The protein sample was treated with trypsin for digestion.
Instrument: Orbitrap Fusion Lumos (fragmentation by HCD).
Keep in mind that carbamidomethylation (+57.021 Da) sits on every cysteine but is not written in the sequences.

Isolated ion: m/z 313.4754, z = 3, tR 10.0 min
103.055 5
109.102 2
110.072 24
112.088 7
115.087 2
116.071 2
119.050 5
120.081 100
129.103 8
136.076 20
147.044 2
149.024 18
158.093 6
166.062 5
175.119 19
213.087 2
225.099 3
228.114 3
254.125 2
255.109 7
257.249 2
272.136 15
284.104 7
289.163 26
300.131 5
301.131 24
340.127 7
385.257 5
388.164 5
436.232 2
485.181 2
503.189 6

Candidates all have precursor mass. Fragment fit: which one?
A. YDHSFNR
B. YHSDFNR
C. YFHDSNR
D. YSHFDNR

B, sequence YHSDFNR. In terms of matched b and y ions, the counts are 4 for A, 6 for B, 2 for C and 3 for D.

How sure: 99%
Annotation:
imm H	110.072
imm R-NH3	112.088
imm F	120.081
imm Y	136.076
y1-NH3	158.093
y1	175.119
internal HS	225.099
y2-NH3	272.136
y2	289.163
b2	301.131
internal HSD	340.127
b3	388.164
y3	436.232
b4-H2O	485.181
b4	503.189